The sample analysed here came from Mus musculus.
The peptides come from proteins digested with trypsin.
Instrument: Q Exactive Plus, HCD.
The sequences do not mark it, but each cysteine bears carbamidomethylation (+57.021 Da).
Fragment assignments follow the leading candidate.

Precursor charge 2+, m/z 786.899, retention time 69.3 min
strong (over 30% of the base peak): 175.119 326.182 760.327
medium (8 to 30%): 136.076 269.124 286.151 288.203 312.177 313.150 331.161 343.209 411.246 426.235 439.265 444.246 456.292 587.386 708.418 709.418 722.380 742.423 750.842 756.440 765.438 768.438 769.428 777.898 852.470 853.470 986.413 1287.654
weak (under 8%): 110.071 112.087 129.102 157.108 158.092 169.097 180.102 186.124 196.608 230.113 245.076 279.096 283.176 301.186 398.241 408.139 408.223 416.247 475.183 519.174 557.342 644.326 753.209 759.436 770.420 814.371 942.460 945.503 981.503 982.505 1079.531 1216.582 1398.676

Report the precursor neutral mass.
It is 1571.783 Da, since (m/z − 1.00728) × 2 gives that value.

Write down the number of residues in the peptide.
Number of residues: 15.

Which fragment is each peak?
112.087 (imm R-NH3) | 157.108 (y1-H2O) | 158.092 (y1-NH3) | 175.119 (y1) | 269.124 (b2-NH3) | 286.151 (b2) | 288.203 (y2) | 456.292 (y4-H2O) | 587.386 (y5) | 644.326 (y13^2) | 722.380 (y14^2) | 759.436 (y7) | 777.898 (p-H2O^2) | 814.371 (b8) | 945.503 (y9) | 986.413 (b10) | 1287.654 (y13) | 1398.676 (b14)

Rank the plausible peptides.
1. ERPGSTGEGDLVSLR, confident

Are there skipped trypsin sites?
It has none.

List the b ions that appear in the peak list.
b2, b8, b10 and b14.